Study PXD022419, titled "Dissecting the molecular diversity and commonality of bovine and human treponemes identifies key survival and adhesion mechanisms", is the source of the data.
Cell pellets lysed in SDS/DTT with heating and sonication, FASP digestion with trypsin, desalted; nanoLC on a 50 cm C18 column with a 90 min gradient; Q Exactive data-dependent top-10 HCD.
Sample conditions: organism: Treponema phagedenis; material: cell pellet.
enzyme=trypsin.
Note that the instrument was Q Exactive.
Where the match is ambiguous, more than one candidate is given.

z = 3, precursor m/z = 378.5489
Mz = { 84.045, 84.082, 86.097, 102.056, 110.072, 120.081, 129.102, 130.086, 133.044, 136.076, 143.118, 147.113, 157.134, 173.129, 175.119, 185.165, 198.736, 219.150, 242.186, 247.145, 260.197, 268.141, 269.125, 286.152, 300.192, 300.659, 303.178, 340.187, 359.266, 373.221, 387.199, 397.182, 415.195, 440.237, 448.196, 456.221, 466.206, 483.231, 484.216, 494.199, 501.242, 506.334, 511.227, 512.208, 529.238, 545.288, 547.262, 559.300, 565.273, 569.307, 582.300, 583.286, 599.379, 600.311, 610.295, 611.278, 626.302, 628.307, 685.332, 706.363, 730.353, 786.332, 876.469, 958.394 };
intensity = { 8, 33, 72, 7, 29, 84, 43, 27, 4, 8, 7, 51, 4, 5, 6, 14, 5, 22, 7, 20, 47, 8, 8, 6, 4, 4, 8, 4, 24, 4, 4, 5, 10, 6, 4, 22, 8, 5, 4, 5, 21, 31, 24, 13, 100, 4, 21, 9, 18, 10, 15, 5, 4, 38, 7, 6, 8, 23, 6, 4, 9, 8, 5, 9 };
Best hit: ERENVFVLK
Confidence in the match: 99%
Modifications: none | Calculated mass: 1132.6241 Da | Precursor error: +0.7 ppm | Share of listed intensity explained: 72% | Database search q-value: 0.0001 | Precursor neutral mass: 1132.625 Da | Order not fixed by the main ion series: E1-R2
Peaks accounted for: [(84.045, "Imm-E-H2O"), (84.082, "Imm-K-NH3"), (86.097, "Imm-L/I"), (102.056, "a1"), (120.081, "Imm-F"), (129.102, "y1-H2O"), (130.086, "y1-NH3"), (147.113, "y1"), (219.150, "VF-CO internal"), (242.186, "y2-H2O"), (247.145, "VF internal"), (260.197, "y2"), (268.141, "b2-H2O"), (269.125, "b2-NH3"), (286.152, "b2"), (359.266, "y3"), (387.199, "a3"), (397.182, "b3-H2O"), (415.195, "b3"), (501.242, "a4"), (506.334, "y4"), (511.227, "b4-H2O"), (512.208, "b4-NH3"), (529.238, "b4"), (600.311, "a5"), (610.295, "b5-H2O"), (611.278, "b5-NH3"), (628.307, "b5")]
Likely co-fragmented peptide: LSRPDIHLGLC[Carbamidomethyl]GEHGAR (5+), giving y1 175.119, y3 303.178, y4 440.237, b5 569.307, y6 626.302, y7 786.332